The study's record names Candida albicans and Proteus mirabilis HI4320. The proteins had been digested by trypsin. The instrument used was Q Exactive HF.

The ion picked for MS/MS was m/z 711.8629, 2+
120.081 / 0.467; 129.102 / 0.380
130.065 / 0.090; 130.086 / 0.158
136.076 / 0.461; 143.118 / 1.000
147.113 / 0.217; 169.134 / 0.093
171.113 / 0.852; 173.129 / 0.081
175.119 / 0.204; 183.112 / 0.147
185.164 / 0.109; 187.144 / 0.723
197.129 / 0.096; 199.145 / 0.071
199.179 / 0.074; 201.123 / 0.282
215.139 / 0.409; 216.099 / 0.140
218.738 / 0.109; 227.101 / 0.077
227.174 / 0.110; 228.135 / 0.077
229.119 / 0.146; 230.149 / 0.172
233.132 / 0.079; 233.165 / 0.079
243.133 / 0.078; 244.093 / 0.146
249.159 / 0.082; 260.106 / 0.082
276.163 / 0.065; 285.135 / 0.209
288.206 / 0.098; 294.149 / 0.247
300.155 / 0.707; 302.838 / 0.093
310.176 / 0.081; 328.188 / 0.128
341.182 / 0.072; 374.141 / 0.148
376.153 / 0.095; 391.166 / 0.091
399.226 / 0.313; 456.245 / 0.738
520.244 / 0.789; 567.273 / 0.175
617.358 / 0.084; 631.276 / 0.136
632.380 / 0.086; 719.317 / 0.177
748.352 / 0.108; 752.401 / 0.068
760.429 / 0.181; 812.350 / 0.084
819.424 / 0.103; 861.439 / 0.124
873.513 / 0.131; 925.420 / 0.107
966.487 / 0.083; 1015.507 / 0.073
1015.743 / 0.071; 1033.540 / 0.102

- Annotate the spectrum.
  129.102 y(1)-H2O, 130.086 y(1)-NH3, 136.076 immonium Y, 143.118 a(2), 147.113 y(1), 171.113 b(2), 230.149 y(2)-CH4SO, 294.149 y(2), 300.155 b(3), 310.176 int(EVV-H2O), 328.188 int(EVV), 374.141 int(PEM(+15.99)), 399.226 b(4), 456.245 y(4)-CH4SO, 520.244 y(4), 631.276 y(5)-H2O, 748.352 y(6)-CH4SO, 812.350 y(6), 861.439 y(7)-CH4SO

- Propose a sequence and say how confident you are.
  GIEVVIYEPEM(+15.99)K [0.99]

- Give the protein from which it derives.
  UDP-glucose 6-dehydrogenase (ugd, B4F145, Proteus mirabilis), residues 329 to 340.

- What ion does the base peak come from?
  m/z 143.118 is a(2): the first 2 residues (GI), charge 1+, minus CO.